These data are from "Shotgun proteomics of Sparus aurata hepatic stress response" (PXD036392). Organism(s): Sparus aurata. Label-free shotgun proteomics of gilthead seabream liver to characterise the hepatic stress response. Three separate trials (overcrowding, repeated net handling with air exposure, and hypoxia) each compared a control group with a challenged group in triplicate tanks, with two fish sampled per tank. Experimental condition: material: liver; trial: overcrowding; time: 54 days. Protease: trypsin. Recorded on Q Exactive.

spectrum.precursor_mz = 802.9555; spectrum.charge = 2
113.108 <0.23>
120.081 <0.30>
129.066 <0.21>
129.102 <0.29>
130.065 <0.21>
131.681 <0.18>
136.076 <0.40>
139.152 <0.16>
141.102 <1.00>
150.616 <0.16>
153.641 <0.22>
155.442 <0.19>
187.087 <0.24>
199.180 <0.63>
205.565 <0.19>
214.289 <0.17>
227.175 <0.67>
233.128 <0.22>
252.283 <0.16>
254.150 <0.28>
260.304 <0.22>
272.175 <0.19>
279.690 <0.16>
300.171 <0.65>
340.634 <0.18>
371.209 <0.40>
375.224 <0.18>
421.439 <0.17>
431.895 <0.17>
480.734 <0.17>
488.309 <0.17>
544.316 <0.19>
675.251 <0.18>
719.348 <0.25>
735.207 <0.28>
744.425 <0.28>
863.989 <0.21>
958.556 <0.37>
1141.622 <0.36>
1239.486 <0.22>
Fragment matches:
300.171,b2
136.076,immonium Y
371.209,b3
958.556,y8
129.102,y1-H2O
744.425,y6
272.175,a2
375.224,y3
488.309,y4
Top hit: LWAYLTIQQLLDK (99%)
Calculated mass: 1603.8974 Da; Error: -0.6 ppm; Cleavages seen: 6 of 12; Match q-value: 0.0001; Protein's organism: Sparus aurata; Measured neutral mass: 1603.896 Da; Stretches of unproven order: L1-W2, Y4-L5, T6-I7, L11-K13